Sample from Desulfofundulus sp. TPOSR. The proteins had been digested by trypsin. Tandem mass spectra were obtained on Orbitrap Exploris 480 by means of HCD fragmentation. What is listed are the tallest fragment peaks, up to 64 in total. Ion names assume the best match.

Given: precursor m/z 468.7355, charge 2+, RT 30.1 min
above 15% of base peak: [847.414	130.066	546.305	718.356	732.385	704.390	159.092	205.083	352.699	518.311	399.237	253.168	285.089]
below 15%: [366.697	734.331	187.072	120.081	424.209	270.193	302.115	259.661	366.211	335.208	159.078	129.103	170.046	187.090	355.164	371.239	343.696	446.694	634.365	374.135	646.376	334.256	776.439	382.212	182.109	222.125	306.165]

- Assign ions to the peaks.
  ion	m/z
y2 +DA	205.083
b2 +LR	270.193
b3 +E	399.237
b4 +F	546.305
b5 +W	732.385
b5(2+)	366.697
b6 +D	847.414
b6(2+)	424.209
y2-H2O	187.072
b2-NH3	253.168
b3-NH3	382.212
a3	371.239
a4	518.311
a5	704.390
int. WD	302.115
imm F	120.081
imm W	159.092

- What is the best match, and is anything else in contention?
    LREFWDA: 0.95